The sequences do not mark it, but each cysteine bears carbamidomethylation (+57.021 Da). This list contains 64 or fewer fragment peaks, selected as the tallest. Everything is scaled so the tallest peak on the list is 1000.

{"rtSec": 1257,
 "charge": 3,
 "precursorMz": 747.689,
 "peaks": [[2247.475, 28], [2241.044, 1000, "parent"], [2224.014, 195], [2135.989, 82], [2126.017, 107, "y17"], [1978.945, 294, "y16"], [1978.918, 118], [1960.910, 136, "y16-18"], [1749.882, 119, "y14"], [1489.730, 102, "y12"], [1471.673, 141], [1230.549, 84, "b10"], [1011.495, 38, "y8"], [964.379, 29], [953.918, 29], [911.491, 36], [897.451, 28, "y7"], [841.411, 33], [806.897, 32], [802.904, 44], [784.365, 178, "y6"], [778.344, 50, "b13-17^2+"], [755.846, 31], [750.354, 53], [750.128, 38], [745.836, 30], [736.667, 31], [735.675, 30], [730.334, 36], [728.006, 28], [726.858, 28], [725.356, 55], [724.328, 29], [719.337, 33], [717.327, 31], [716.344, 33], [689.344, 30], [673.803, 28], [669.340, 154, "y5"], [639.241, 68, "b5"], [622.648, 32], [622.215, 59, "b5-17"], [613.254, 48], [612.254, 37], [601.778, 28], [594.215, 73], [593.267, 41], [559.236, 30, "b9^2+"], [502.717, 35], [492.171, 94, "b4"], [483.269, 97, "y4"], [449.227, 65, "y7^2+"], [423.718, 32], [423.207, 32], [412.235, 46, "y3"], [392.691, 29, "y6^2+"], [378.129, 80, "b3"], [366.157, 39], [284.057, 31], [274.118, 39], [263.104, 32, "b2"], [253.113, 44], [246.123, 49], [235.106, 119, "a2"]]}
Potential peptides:
1) DFDNFINHNLNLDWAQHK, probability 0.99
Molecular formula: C101H141N29O30
Share of listed intensity explained: 62%
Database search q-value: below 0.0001
Protein match: Nucleoporin NIC96 (NIC96, P34077)
Precursor neutral mass: 2240.045 Da

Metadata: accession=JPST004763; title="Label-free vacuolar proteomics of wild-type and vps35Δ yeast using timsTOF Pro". The sample was taken from Saccharomyces cerevisiae. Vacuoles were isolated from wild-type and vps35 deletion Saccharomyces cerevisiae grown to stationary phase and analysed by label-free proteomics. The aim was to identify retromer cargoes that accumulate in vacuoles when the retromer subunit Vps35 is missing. Isolated vacuoles digested with the iST kit; label-free DDA-PASEF on a timsTOF Pro; searched against UniProt yeast with PEAKS Studio X at 1% FDR. The sample: strain: BY4741; material: isolated vacuoles; genotype: vps35 deletion; time: stationary phase. Proteolysis: trypsin. These spectra were measured on timsTOF Pro.